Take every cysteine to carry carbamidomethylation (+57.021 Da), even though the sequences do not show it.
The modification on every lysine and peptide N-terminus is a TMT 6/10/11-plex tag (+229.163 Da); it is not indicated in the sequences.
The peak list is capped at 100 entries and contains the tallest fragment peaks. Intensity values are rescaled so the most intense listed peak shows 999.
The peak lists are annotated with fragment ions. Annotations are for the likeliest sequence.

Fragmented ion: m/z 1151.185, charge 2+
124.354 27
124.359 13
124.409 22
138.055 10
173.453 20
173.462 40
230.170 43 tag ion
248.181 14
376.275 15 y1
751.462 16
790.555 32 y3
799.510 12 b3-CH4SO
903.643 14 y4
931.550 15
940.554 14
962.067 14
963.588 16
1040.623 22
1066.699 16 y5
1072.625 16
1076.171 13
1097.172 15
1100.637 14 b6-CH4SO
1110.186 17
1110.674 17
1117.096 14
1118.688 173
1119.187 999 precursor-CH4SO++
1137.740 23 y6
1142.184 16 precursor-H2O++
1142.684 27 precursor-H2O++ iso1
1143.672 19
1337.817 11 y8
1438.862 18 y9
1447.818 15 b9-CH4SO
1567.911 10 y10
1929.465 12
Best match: M(ox)KETAEAYLGKK
Probability correct: 0.90
Runners-up: none found
PTMs: oxidation on M1
Calculated mass: 2300.3585 Da
Explained intensity: 70%
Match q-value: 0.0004
Measured neutral mass: 2300.355 Da

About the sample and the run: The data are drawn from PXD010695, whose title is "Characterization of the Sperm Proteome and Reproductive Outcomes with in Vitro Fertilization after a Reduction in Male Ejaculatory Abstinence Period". The sample originates from Homo sapiens. Recorded for this sample: material: sperm from semen; clinical group: normal. For digestion, trypsin was used. Note that the data were acquired on Orbitrap Fusion with HCD fragmentation.